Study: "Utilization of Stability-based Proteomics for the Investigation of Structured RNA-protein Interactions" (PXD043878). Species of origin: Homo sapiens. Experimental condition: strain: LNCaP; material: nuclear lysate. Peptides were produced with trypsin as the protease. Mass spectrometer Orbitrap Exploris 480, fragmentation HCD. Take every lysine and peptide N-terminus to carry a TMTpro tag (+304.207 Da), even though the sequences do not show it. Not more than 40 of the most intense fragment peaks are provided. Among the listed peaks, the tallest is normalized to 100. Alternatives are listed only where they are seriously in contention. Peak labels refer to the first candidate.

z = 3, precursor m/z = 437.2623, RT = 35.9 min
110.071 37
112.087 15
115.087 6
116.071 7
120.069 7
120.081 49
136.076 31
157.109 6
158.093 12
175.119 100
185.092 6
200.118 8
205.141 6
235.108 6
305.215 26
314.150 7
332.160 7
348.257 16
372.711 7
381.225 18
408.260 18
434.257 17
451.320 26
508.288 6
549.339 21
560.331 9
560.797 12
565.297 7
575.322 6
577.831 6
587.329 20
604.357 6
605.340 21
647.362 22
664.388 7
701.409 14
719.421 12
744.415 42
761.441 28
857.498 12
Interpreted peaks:
175.12 → y1
664.39 → y5
761.44 → y6
381.23 → y6²⁺
549.34 → b2
157.11 → y1-H2O
158.09 → y1-NH3
560.33 → y4-NH3
647.36 → y5-NH3
744.42 → y6-NH3
372.71 → y6-NH3²⁺
857.50 → y7-NH3
408.26 → a1
185.09 → int(PS)
235.11 → int(SF)
314.15 → int(PSF-H2O)
332.16 → int(PSF)
587.33 → int(PSFVR)
112.09 → imm(R-NH3)
120.08 → imm(F)
305.22 → cleaved tag
Rank 1: MLPSFVRR (strong)
Molecular formula: C53[13C]7H101N15[15N]2O13S; Calculated monoisotopic mass: 1308.7661 Da; Precursor error: -0.8 ppm; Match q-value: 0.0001; Source protein: Hexokinase-1 (HK1, P19367); Taxon: Homo sapiens; Measured neutral mass: 1308.765 Da; Residues whose order the peaks leave open: M1-L2, S4-R7